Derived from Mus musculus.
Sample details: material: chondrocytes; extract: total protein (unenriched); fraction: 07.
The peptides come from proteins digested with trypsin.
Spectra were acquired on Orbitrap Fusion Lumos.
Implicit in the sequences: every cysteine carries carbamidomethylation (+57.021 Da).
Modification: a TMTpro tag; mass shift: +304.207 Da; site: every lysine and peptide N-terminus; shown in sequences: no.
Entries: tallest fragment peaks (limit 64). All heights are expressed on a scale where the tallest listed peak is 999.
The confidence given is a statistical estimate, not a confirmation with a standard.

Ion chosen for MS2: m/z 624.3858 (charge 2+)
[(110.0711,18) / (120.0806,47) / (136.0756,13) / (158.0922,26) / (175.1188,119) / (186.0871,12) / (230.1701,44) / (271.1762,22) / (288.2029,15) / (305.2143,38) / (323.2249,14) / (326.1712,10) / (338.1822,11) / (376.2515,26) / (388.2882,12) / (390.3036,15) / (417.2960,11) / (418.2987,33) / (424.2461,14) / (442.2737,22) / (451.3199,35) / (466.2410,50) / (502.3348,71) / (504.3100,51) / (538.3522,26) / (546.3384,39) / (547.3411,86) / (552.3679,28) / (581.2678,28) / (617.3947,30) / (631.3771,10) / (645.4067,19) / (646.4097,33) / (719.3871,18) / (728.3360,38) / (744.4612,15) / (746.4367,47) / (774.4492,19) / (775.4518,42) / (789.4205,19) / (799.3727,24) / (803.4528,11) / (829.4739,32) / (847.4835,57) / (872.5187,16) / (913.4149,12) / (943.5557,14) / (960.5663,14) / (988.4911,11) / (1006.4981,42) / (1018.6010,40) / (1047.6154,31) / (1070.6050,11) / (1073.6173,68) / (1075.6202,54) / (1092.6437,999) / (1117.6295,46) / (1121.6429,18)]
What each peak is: 175.1188 y1, 288.2029 y2, 502.3348 y4, 631.3771 y5, 744.4612 y6, 872.5187 y7, 376.2515 b1, 504.3100 b2, 617.3947 b3, 746.4367 b4, 847.4835 b5, 960.5663 b6, 158.0922 y1-NH3, 271.1762 y2-NH3, 829.4739 b5-H2O, 305.2143 intact tag
Sequence: AQLETILR
ID confidence: 0.99
Theoretical neutral mass: 1246.7570 Da
Backbone bonds with an ion: 7 of 7
From protein: Epidermal growth factor receptor substrate 15-like 1 (Eps15l1, Q60902)
Organism: Mus musculus
Measured neutral mass: 1246.757 Da